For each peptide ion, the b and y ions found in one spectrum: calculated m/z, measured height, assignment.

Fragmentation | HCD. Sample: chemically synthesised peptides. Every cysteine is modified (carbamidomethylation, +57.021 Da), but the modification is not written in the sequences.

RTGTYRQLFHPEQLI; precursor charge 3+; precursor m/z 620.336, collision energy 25
132.1019,"4.5" [y1];
245.1860,"9.0" [y2];
368.1985,"1.5" [b6(2+)];
373.2445,"4.5" [y3];
562.3040,"10.5" [b9(2+)];
562.8086,"3.0" [y9(2+)];
599.3399,"20.9" [y5];
630.8334,"100.0" [b10(2+)];
679.3598,"1.5" [b11(2+)];
736.3988,"1.5" [y6];
743.8811,"26.9" [b12(2+)];
807.9104,"26.9" [b13(2+)];
864.4525,"9.0" [b14(2+)]

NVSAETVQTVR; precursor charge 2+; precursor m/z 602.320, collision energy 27
175.1190,"4.0" [y1];
214.1186,"29.0" [b2];
274.1874,"1.0" [y2];
301.1506,"5.0" [b3];
375.2350,"4.0" [y3];
501.2303,"1.0" [b5];
503.2936,"7.0" [y4];
703.4097,"15.0" [y6];
832.4523,"20.0" [y7];
903.4894,"21.0" [y8];
990.5214,"100.0" [y9]

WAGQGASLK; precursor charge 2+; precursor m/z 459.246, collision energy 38
147.1128,"78.0" [y1];
258.1237,"10.0" [b2];
260.1969,"25.0" [y2];
315.1452,"10.0" [b3];
347.2289,"53.0" [y3];
418.2660,"18.0" [y4];
475.2875,"67.0" [y5];
603.3461,"15.0" [y6];
660.3675,"93.0" [y7];
731.4046,"100.0" [y8]

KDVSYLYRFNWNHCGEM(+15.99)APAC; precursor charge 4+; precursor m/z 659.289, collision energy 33
179.0485,"100.0" [y1];
244.1292,"5.0" [b2];
250.0856,"20.0" [y2];
343.1976,"3.0" [b3];
347.1384,"19.0" [y3];
418.1755,"1.0" [y4];
575.2828,"1.0" [b13(3+)];
593.2930,"1.0" [b5];
628.6264,"1.0" [b14(3+)];
643.8300,"1.0" [b10(2+)];
647.6335,"3.0" [b15(3+)];
690.6478,"21.0" [b16(3+)];
739.6595,"23.0" [b17(3+)];
763.3386,"7.0" [b18(3+)];
793.8912,"1.0" [b12(2+)];
862.4206,"3.0" [b13(2+)];
942.4359,"2.0" [b14(2+)];
1035.4680,"3.0" [b16(2+)];
1144.5043,"2.0" [b18(2+)]

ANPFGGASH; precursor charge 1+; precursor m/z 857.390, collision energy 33
156.0768,"30.0" [y1];
186.0873,"20.0" [b2];
243.1088,"42.0" [y2];
283.1401,"12.0" [b3];
314.1459,"23.0" [y3];
371.1674,"24.0" [y4];
428.1888,"54.0" [y5];
430.2085,"20.0" [b4];
544.2514,"10.0" [b6];
575.2573,"12.0" [y6];
615.2885,"16.0" [b7];
672.3100,"100.0" [y7];
702.3206,"10.0" [b8];
786.3529,"6.0" [y8]

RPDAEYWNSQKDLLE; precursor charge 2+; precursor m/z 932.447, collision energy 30
254.1611,"12.0" [b2];
261.1445,"5.0" [y2];
369.1881,"25.0" [b3];
440.2252,"5.0" [b4];
516.7303,"3.0" [b8(2+)];
560.2463,"6.0" [b9(2+)];
569.2678,"17.0" [b5];
617.3505,"14.0" [y5];
732.3311,"24.0" [b6];
745.8366,"100.0" [b12(2+)];
802.3786,"54.0" [b13(2+)];
832.4411,"4.0" [y7];
858.9207,"18.0" [b14(2+)];
918.4105,"20.0" [b7];
1032.4534,"23.0" [b8];
1119.4854,"16.0" [b9];
1247.5439,"30.0" [b10];
1375.6389,"5.0" [b11];
1490.6659,"2.0" [b12]

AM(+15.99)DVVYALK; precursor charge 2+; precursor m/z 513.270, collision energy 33
147.1128,"57.0" [y1];
219.0798,"22.0" [b2];
260.1969,"31.0" [y2];
331.2340,"30.0" [y3];
334.1067,"27.0" [b3];
433.1751,"9.0" [b4];
477.7519,"6.0" [y8(2+)];
494.2973,"49.0" [y4];
532.2436,"3.0" [b5];
593.3657,"49.0" [y5];
692.4341,"28.0" [y6];
695.3069,"2.0" [b6];
807.4611,"100.0" [y7];
954.4965,"4.0" [y8]

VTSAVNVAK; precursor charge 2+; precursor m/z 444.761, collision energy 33
147.1128,"24.0" [y1];
201.1234,"38.0" [b2];
216.1343,"1.0" [y4(2+)];
218.1499,"31.0" [y2];
301.1870,"1.0" [y6(2+)];
317.2183,"24.0" [y3];
344.7030,"1.0" [y7(2+)];
359.1925,"5.0" [b4];
395.2269,"2.0" [y8(2+)];
431.2613,"41.0" [y4];
530.3297,"38.0" [y5];
572.3038,"10.0" [b6];
601.3668,"33.0" [y6];
671.3723,"4.0" [b7];
688.3988,"100.0" [y7];
789.4465,"59.0" [y8]